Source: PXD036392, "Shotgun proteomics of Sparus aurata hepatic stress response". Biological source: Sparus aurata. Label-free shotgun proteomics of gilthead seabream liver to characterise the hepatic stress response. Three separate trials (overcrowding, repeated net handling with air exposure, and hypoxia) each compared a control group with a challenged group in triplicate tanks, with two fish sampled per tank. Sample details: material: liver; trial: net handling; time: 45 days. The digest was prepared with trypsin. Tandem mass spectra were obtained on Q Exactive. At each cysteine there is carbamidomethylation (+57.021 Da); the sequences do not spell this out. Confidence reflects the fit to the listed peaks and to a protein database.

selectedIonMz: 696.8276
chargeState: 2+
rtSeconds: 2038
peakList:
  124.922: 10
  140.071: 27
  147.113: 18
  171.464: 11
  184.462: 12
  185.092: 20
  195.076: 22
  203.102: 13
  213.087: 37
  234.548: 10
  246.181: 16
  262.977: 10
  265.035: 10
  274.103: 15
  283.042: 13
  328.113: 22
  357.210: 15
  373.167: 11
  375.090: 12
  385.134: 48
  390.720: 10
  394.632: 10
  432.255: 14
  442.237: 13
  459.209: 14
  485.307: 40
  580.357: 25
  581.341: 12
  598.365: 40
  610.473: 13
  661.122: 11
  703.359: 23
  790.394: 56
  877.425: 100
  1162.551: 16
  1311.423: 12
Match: ETDGLSSAQEEVK, probability 0.99
Precursor mass error: -0.7 ppm
Cleavages seen: 6 of 12
From protein: Transmembrane protein 41B (TMEM41B, A0A671W781)
Organism: Sparus aurata
Ions assigned: 147.113: y1; 203.102: a2; 213.087: b2-H2O; 246.181: y2; 274.103: internal TDG; 328.113: b3-H2O; 357.210: y3-H2O; 385.134: b4-H2O; 703.359: y6; 790.394: y7; 877.425: y8; 1162.551: y11